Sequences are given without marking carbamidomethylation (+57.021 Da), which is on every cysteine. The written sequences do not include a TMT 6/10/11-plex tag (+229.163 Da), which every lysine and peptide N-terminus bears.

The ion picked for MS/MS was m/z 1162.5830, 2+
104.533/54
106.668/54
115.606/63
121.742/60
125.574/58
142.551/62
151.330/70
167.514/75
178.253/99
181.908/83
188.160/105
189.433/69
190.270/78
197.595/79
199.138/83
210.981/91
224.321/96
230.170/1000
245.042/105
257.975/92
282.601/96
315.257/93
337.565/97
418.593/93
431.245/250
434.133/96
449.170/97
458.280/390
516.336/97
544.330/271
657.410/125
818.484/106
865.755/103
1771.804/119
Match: NSLLAGGDDDTMSVISGISSR - 60%
Measured neutral mass: 2323.151 Da
Ion assignments:
818.484 → y8
431.245 → b2 +NS
544.330 → b3 +L
657.410 → b4 +L
516.336 → a3
230.170 → whole tag

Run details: Biological source: Homo sapiens. The study measures time-resolved protein secretion of the hepatocyte cell lines HepG2 and HepaRG after acute-phase stimulation with IL1b or IL6, using short serum-free collection windows over several days. It also tests ADAM and matrix metalloprotease inhibitors, such as TAPI-0, for their effect on cell surface shedding. Samples were multiplexed with TMT labels. Conditions of this sample: material: secretome (cell culture supernatant). Digestion: trypsin. What were the spectra measured on? Q Exactive.